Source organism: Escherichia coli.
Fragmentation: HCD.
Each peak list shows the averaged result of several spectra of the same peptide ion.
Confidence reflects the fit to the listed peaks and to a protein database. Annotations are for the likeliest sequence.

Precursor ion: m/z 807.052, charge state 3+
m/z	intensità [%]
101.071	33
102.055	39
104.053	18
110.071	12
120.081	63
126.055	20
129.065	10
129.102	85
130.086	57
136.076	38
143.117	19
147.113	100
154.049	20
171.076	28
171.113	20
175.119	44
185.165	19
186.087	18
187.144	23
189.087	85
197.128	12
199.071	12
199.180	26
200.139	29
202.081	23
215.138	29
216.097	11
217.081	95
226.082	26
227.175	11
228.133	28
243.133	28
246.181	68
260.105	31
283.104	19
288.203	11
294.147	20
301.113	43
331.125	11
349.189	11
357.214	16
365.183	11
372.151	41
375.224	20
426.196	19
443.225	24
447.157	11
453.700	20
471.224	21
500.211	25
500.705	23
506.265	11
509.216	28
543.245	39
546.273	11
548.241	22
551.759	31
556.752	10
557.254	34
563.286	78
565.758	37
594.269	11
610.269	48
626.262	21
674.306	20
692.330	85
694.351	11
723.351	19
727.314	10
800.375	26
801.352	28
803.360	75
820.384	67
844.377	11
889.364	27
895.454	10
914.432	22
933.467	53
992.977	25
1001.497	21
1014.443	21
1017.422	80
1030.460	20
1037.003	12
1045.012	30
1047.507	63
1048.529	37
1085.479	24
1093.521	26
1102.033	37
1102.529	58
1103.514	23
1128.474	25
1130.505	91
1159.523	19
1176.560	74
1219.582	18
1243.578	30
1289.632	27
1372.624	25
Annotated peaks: 147.11 [y1 +K] | 246.18 [y2 +V] | 375.22 [y3 +E] | 506.27 [y4 +M] | 563.29 [y5 +G] | 692.33 [y6 +E] | 820.38 [y7 +Q] | 933.47 [y8 +L] | 1047.51 [y9 +N] | 1176.56 [y10 +E] | 1289.63 [y11 +L] | 1001.50 [y17^2] | 1045.01 [y18^2 +S] | 1102.03 [y19^2 +N] | 217.08 [b2 +SE] | 331.13 [b3 +N] | 889.36 [b8] | 1017.42 [b9 +Q] | 509.22 [b9^2] | 1130.51 [b10 +L] | 565.76 [b10^2] | 1243.58 [b11 +L] | 1372.62 [b12 +E] | 800.38 [b14^2 +NL] | 129.10 [y1-H2O] | 130.09 [y1-NH3] | 357.21 [y3-H2O] | 803.36 [y7-NH3] | 1159.52 [y10-NH3] | 992.98 [y17-NH3^2] | 1093.52 [y19-NH3^2] | 199.07 [b2-H2O] | 500.21 [b9-H2O^2] | 500.71 [b9-NH3^2] | 556.75 [b10-H2O^2] | 1014.44 [b18-NH3^2] | 189.09 [a2] | 199.18 [int(LL-CO)] | 200.14 [int(NL-CO)] | 202.08 [int(NS)] | 215.14 [int(LE-CO)] | 227.18 [int(LL)] | 228.13 [int(NL)] | 243.13 [int(LE)] | 447.16 [int(EGME)] | 101.07 [imm. Q] | 102.06 [imm. E] | 104.05 [imm. M] | 1102.53 [y19^2 isotope]
Candidate peptides:
  SENSAERDQLLENLQEGMEVK (prob. 0.99)
Formula: C98H163N29O40S; Calculated mass: 2418.1333 Da; Intensity explained: 63%; Bond coverage: 16 of 20; From protein: Small ribosomal subunit protein bS1 (rpsA, P0AG67); Species: Escherichia coli; Residues whose order the peaks leave open: S1-E2, A5-D8